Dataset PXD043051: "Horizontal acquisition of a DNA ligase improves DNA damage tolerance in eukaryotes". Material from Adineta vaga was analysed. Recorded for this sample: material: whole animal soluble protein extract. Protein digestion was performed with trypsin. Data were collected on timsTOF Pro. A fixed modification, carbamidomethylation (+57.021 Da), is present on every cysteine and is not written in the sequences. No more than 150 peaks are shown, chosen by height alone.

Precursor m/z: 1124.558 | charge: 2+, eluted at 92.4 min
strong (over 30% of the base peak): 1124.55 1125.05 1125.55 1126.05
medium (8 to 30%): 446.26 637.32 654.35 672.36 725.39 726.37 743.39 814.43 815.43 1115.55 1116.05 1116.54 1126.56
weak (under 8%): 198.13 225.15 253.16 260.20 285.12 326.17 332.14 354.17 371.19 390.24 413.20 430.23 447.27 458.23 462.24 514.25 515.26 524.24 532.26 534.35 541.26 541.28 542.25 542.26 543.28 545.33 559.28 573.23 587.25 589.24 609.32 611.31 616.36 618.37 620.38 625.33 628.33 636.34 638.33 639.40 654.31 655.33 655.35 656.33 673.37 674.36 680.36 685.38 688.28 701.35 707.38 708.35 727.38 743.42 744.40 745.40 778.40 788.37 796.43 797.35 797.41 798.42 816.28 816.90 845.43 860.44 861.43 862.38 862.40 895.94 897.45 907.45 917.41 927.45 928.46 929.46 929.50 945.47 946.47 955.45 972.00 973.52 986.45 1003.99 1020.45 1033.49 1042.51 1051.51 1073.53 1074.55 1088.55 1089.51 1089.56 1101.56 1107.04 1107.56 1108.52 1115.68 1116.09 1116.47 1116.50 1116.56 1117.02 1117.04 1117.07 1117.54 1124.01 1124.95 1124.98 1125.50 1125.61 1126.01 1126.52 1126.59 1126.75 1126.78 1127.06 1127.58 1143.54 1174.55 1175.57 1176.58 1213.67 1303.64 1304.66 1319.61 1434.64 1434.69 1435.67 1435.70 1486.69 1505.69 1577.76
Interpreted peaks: 1116.05 = precursor-NH3 2+ | 672.36 = b6 | 446.26 = y4 | 654.35 = b6-H2O | 1115.55 = precursor-H2O 2+ | 726.37 = b7-NH3 | 814.43 = b8 | 815.43 = b8 13C | 725.39 = b7-H2O | 743.39 = b7 | 545.33 = y5 | 616.36 = y6 | 541.26 = b5-H2O | 447.27 = y4 13C | 559.28 = b5 | 860.44 = y8 | 655.33 = b6-NH3 | 371.19 = b3 | 354.17 = b3-NH3 | 745.40 = y7 | 744.40 = b7 13C | 655.35 = b6-H2O 13C | 796.43 = b8-H2O | 973.52 = y9 | 673.37 = b6 13C | 797.41 = b8-NH3 | 1434.69 = y13 | 260.20 = y2 | 1505.69 = y14 | 542.25 = b5-NH3 | 656.33 = b6-NH3 13C | 1088.55 = y10 | 895.94 = y17 2+ | 1051.51 = y20-H2O 2+ | 1003.99 = y19 2+ | 1143.54 = b11-NH3 | 727.38 = b7-NH3 13C | 845.43 = y16 2+ | 542.26 = b5-H2O 13C | 1089.51 = b10 | 1435.70 = y13 13C | 1486.69 = b14-NH3 | 458.23 = b4
Best candidate: QLESTIAAM[Oxidation]QADLDEAVGELK [99%]
Modified residues: oxidation on M9 | Calculated mass: 2247.0940 Da | Intensity explained: 29% | Backbone bonds with an ion: 16 of 20 | Measured neutral mass: 2247.101 Da | Order taken from the database: Q1-L2, M9-Q10, G18-E19, L20-K21